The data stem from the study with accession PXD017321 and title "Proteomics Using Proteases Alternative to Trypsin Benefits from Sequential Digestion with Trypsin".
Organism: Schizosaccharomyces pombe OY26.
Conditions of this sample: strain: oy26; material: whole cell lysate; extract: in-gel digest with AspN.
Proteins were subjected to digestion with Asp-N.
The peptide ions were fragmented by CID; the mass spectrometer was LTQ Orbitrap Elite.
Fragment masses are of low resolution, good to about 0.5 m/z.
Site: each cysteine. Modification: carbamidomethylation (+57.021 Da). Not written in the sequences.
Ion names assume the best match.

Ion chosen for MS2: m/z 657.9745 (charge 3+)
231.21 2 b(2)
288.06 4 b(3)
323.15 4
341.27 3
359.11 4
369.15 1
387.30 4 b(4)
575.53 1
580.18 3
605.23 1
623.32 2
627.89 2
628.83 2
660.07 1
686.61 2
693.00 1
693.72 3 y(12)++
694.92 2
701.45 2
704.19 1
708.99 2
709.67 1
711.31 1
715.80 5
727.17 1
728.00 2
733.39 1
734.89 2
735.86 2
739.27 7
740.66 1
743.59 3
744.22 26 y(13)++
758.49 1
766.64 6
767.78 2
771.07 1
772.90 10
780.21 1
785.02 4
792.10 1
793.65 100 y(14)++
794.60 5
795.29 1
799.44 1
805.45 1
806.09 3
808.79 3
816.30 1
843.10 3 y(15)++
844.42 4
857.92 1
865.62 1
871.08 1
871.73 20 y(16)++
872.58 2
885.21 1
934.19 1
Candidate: DDGVVTMLEETRHGLENG [fairly confident]
Modifications: none; Theoretical neutral mass: 1970.9004 Da; Precursor mass error: +0.7 ppm; Explained intensity: 59%; Cleavages seen: 5 of 17; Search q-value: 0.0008; Protein match: Ubiquitin-activating enzyme E1 1 (ptr3, O94609); Residues: 190-207; Taxon: Schizosaccharomyces pombe; Precursor neutral mass: 1970.902 Da; Order taken from the database: M7-G18